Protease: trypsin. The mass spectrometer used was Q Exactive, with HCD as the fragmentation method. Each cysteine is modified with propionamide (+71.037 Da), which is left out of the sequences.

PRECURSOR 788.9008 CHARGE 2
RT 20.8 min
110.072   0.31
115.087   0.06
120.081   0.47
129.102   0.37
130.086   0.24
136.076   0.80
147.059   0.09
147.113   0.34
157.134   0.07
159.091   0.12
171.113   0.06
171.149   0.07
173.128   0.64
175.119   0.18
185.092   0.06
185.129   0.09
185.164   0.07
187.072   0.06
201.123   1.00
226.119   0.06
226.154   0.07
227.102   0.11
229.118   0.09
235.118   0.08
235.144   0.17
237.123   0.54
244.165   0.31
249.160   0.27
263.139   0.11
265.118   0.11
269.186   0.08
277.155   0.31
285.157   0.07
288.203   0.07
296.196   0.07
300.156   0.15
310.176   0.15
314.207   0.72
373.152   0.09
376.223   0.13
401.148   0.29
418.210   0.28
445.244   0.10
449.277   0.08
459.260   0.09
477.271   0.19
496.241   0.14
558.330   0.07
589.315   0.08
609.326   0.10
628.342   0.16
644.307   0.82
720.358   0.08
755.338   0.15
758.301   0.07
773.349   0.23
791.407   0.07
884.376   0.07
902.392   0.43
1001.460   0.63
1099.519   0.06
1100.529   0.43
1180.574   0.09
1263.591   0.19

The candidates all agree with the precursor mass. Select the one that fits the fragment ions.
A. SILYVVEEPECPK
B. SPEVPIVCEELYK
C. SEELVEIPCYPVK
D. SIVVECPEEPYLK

A; SILYVVEEPECPK.

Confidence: very strong
Peak assignments:
129.102	y1-H2O
130.086	y1-NH3
136.076	Imm-Y
147.113	y1
173.128	a2
201.123	b2
226.154	y2-H2O
227.102	int. EP
229.118	int. VE
235.144	int. YV-CO
244.165	y2
249.160	int. LY-CO
263.139	int. YV
277.155	int. LY
296.196	b3-H2O
314.207	b3
376.223	int. LYV
401.148	int. PEC
418.210	y3
449.277	a4
459.260	b4-H2O
477.271	b4
558.330	b5-H2O
644.307	y5
755.338	y6-H2O
773.349	y6
884.376	y7-H2O
902.392	y7
1001.460	y8
1100.529	y9
1263.591	y10